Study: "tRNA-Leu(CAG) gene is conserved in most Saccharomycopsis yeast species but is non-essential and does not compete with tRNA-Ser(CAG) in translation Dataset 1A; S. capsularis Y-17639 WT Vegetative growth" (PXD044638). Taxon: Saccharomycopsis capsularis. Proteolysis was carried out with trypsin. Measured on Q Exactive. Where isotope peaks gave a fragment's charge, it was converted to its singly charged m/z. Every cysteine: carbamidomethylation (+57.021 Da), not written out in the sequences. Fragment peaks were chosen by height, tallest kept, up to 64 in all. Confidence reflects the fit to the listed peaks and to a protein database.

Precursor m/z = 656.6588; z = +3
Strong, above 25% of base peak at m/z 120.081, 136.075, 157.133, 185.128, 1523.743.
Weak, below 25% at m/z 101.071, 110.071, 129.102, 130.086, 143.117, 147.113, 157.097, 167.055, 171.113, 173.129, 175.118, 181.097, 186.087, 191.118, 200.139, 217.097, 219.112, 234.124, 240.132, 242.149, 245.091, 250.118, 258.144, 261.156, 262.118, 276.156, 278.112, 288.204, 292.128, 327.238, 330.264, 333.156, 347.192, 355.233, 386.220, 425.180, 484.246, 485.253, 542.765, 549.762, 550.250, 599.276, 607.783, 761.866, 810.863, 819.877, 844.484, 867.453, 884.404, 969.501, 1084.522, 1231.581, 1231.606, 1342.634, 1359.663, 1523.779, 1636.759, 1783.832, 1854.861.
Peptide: LAFNYQFDSIREHAEK (very high, 99%)
Modified residues: none; Formula: C89H130N24O27; Share of listed intensity explained: 74%; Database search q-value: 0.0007; Neutral mass: 1966.955 Da
Matched peaks: 101.071: imm Q; 110.071: imm H; 120.081: imm F; 129.102: y_1-H2O; 130.086: y_1-NH3; 136.075: imm Y; 147.113: y_1; 157.133: a_2; 185.128: b_2; 191.118: AF-CO internal; 219.112: AF internal; 234.124: FN-CO internal; 250.118: NY-CO internal; 258.144: y_2-H2O; 262.118: FN internal; 276.156: y_2; 278.112: NY internal; 292.128: YQ internal; 333.156: AFN internal; 347.192: y_3; 425.180: FNY internal; 484.246: y_4; 485.253: y_8++; 542.765: y_9++; 607.783: y_10-NH3++; 761.866: y_12++; 969.501: y_8; 1084.522: y_9; 1231.606: y_10; 1342.634: y_11-NH3; 1359.663: y_11; 1636.759: y_13; 1783.832: y_14; 1854.861: y_15